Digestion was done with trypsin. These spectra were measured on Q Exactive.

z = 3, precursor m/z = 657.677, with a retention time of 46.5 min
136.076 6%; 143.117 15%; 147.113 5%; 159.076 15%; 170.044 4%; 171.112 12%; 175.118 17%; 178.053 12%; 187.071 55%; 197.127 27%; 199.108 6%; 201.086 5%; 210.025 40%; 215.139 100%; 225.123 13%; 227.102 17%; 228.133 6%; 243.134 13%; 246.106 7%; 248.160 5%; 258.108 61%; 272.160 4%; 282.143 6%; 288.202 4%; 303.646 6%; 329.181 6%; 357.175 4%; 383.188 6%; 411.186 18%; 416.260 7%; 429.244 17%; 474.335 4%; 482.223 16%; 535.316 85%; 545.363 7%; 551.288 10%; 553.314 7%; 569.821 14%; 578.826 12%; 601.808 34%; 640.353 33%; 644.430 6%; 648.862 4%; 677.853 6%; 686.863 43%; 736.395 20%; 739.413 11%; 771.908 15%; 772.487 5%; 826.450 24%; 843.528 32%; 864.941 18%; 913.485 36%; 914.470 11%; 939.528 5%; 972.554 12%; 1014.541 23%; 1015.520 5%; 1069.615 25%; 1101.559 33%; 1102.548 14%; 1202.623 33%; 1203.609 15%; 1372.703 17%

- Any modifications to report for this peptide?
  No, there is none to report.

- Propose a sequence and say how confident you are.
  EIGEAVGLTSTSSVSHQLR
Match confidence: 99%

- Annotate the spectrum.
  internal-IG-28 = 143.12, internal-GE-28 = 159.08, internal-IG = 171.11, y1 = 175.12, internal-GE = 187.07, internal-EA = 201.09, a2 = 215.14, b2-18 = 225.12, internal-AVG = 228.13, b2 = 243.13, internal-GEA = 258.11, a3 = 272.16, b3-18 = 282.14, y2 = 288.20, internal-GEAV = 357.18, b4-18 = 411.19, y3 = 416.26, b5-18 = 482.22, y10^2 = 551.29, y4 = 553.31, y11^2 = 601.81, y5 = 640.35, y13-18^2 = 677.85, y13^2 = 686.86, y14^2 = 736.40, y6 = 739.41, y15^2 = 771.91, y7 = 826.45, y17^2 = 864.94, y8 = 913.49, y9 = 1014.54, y10 = 1101.56, y11 = 1202.62, y13 = 1372.70

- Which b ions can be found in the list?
  b2.

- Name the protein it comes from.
  LexA repressor (lexA, A0A9R0NUL1), residues 59 to 77.